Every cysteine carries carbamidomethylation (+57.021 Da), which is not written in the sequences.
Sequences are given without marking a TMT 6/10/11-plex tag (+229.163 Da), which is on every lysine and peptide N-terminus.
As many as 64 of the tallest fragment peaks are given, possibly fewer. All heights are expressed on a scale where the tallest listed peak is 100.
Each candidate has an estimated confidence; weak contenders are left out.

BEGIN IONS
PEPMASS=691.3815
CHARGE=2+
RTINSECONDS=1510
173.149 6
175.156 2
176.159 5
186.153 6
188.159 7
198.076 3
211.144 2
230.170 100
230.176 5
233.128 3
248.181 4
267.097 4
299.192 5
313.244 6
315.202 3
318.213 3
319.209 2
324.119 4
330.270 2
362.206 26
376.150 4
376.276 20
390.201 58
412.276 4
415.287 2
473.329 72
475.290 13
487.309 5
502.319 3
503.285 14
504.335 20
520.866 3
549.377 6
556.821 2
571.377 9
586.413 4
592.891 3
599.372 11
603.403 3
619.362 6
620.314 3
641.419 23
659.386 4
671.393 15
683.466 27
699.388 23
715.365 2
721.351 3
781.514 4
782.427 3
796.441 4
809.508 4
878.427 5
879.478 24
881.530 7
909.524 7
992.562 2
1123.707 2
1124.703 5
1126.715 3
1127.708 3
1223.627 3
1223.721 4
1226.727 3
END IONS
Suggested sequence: CIPYDQK (50%); or CLPYDQK (50%)
These differ only by I and L, which have the same mass.
Precursor neutral mass: 1380.748 Da
Matched peaks, assuming the first:
230.170,whole tag
362.206,a(1)
376.150,internal PYD
376.276,y(1)
390.201,b(1)
475.290,a(2)
487.309,y(2)-NH3
503.285,b(2)
504.335,y(2)
619.362,y(3)
782.427,y(4)
878.427,b(5)
879.478,y(5)
992.562,y(6)

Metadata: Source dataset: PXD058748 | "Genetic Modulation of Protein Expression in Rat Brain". Source organism: Rattus norvegicus. Sample details: material: whole brain. Digestion was done with trypsin. Precursors were fragmented using HCD; instrument: Orbitrap Fusion.